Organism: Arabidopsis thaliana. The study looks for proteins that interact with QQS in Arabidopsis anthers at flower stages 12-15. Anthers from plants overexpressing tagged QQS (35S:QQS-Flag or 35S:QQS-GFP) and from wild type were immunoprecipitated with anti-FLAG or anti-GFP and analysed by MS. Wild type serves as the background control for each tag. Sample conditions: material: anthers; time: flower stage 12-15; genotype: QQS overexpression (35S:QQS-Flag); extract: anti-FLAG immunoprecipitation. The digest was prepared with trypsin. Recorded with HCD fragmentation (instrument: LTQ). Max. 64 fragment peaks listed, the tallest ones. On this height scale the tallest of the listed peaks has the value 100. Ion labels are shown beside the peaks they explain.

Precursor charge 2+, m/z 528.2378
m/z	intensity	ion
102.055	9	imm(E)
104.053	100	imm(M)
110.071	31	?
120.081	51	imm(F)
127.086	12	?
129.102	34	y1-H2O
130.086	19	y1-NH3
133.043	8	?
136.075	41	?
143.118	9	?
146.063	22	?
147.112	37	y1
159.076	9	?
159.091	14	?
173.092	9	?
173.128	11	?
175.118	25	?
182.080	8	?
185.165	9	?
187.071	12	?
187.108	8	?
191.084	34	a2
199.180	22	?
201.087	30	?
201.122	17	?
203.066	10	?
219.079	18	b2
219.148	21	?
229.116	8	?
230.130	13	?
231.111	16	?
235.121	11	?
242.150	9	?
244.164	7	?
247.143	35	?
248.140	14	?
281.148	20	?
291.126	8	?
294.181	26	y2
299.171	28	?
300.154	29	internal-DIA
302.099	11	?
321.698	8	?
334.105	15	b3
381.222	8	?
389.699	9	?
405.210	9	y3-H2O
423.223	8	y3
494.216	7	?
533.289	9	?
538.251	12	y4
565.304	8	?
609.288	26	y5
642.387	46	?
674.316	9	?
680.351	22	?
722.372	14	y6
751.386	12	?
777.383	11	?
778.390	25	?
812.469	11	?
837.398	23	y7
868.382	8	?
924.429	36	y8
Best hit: MSDIADEFK
Posterior probability: 99%
Alternative assignments: none found
Chemical formula: C45H70N10O17S | Intensity explained: 42% | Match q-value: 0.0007 | Source protein: Coatomer subunit gamma (At4g34450, Q0WW26)